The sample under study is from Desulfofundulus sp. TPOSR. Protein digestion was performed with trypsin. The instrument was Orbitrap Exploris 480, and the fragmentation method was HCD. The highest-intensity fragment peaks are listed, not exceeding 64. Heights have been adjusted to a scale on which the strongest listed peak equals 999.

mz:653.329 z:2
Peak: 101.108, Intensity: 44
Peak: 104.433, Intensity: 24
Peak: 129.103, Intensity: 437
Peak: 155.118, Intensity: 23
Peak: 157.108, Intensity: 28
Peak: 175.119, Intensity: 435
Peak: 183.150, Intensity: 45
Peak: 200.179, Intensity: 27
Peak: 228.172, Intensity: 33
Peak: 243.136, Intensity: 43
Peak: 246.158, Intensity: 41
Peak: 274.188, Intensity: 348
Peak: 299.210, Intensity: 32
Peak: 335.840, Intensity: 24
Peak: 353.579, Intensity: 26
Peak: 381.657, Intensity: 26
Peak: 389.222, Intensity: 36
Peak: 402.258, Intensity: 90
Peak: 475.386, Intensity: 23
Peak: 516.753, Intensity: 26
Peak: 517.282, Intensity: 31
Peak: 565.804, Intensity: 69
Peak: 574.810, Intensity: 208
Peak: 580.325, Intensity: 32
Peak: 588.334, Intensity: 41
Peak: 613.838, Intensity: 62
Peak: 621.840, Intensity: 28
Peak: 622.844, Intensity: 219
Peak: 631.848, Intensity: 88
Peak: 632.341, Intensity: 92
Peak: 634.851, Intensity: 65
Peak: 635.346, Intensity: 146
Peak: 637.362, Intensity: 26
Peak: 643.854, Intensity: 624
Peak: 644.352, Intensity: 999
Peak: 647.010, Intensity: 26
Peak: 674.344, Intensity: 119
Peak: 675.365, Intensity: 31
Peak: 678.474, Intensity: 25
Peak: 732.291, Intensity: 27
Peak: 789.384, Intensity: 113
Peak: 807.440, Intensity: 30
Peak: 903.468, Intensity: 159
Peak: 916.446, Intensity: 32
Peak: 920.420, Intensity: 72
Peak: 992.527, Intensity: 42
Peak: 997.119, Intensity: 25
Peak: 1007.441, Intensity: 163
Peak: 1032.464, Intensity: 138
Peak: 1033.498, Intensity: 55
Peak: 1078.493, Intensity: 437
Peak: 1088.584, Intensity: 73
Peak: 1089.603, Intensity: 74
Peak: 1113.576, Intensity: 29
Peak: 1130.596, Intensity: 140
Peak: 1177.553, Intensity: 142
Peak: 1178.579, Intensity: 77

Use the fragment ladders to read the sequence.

Charge 2+ and m/z 653.329 put the neutral mass of the precursor at 1304.643 Da.

y series, read from the C-terminus, starting from water plus a proton (19.018):
y1 175.119: +156.101 = R
y2 274.188: +99.069 = V
y ion 674.344: +400.156 = an unresolved gap
y ion 789.384: +115.040 = D
y ion 920.420: +131.036 = M
y ion 1007.441: +87.021 = S
y ion 1078.493: +71.052 = A
y ion 1177.553: +99.060 = V
Step from the final y ion to the whole peptide (MH+): 128.10 = K

b series, reading in from the N-terminus, initial value a proton (1.007):
b2 228.172: +227.165 = possibly K + V (order not shown)
b3 299.210: +71.038 = A
b5 517.282: +218.072 = possibly A + M(+15.99), or M + S (order not shown)
b ion 1032.464: +515.182 = an unresolved gap
Gap between the last b ion and the whole peptide (MH+, less water): 255.18 = possibly R + V (order not shown)

Partial sequence: KVASMD{400.156}VR.

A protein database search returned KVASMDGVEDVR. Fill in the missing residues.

GVED accounts for the 400.156 gap (calc. 400.159).
Calculated mass 1304.639 Da; observed 1304.643 Da.

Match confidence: 99%
Peak identities: 175.119 [y1 +R] | 274.188 [y2 +V] | 674.344 [y6] | 789.384 [y7 +D] | 920.420 [y8 +M] | 1007.441 [y9 +S] | 1078.493 [y10 +A] | 1177.553 [y11 +V] | 228.172 [b2 +KV] | 299.210 [b3 +A] | 517.282 [b5 +SM] | 1032.464 [b10] | 157.108 [y1-H2O] | 101.108 [a1] | 200.179 [a2]